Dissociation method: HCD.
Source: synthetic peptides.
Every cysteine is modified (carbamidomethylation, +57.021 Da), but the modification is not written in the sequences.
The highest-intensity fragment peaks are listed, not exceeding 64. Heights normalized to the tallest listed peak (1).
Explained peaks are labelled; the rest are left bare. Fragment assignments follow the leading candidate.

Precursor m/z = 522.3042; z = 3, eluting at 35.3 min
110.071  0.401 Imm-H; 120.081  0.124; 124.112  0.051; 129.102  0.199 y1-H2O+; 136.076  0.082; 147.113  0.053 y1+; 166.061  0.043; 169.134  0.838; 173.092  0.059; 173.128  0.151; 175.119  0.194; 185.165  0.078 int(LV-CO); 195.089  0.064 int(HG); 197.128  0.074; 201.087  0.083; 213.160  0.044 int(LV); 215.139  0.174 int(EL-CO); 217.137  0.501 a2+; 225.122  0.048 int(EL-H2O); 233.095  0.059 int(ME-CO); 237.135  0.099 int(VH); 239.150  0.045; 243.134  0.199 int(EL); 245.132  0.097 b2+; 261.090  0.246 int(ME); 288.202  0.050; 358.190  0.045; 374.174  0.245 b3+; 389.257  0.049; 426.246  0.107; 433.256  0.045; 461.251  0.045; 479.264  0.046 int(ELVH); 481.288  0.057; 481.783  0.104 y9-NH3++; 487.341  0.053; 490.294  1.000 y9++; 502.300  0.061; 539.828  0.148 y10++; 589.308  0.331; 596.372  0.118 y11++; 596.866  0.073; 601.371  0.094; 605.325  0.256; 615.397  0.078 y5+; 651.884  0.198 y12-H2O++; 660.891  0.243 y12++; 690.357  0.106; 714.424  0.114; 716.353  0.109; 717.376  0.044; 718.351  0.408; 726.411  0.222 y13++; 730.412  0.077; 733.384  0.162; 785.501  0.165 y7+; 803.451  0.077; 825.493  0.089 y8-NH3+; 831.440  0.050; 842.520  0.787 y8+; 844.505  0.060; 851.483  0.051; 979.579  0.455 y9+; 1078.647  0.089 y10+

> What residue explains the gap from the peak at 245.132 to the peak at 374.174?
The gap equals 129.042 and corresponds to glutamate (E), which has a residue mass of 129.043.

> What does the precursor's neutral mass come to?
Multiplying (m/z − 1.00728) by 3 gives a neutral mass of 1563.891 Da.

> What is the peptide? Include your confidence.
LMELVHGGLQLRAK
Posterior probability: 99%
Other possibilities: none

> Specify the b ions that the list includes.
b2 and b3.

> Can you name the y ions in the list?
y1, y5, y7, y8, y9, y10, y11, y12 and y13.